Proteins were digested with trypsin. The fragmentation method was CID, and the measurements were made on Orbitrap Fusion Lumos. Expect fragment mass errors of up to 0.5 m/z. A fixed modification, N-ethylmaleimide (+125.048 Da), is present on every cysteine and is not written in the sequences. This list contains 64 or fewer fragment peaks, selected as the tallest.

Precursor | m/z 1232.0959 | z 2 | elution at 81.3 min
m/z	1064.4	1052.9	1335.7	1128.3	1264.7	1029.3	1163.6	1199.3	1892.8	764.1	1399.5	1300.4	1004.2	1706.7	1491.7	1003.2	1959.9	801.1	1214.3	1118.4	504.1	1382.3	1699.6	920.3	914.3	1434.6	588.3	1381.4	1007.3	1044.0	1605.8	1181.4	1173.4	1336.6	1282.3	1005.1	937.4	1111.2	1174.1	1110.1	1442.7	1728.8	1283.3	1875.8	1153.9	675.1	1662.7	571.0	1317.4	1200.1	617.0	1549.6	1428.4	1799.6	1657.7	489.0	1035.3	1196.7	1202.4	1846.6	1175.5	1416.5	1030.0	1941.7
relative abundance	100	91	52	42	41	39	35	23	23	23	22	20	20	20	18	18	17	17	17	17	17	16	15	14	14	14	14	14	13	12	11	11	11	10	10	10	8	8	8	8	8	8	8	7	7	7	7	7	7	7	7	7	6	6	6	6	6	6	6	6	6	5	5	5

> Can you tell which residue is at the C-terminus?
Residue: lysine (K).

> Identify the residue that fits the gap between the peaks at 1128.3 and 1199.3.
The match is alanine (A): gap 71.0, residue mass 71.0.

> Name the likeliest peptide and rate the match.
VGAMPDGETNGVATVGSGVFIGDNAK
Estimated probability: 99%

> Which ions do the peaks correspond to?
504.1 y5, 571.0 b6, 617.0 y6, 764.1 y7, 920.3 y9, 1007.3 y10, 1029.3 b11, 1044.0 y22-H2O++, 1052.9 y22++, 1064.4 y11, 1111.2 b12-NH3, 1118.4 y23++, 1128.3 b12, 1153.9 y24++, 1163.6 y12, 1181.4 b13-H2O, 1199.3 b13, 1264.7 y13, 1282.3 b14-H2O, 1300.4 b14, 1317.4 y14-H2O, 1335.7 y14, 1336.6 y14 M+1, 1381.4 b15-H2O, 1399.5 b15, 1416.5 y15-H2O, 1428.4 a16, 1434.6 y15, 1491.7 y16, 1605.8 y17, 1699.6 b19, 1706.7 y18, 1846.6 b20, 1875.8 y20-NH3, 1892.8 y20, 1941.7 b21-H2O, 1959.9 b21

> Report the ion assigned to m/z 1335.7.
The annotation at m/z 1335.7 is y14, which stands for the last 14 residues (ATVGSGVFIGDNAK), charge 1+.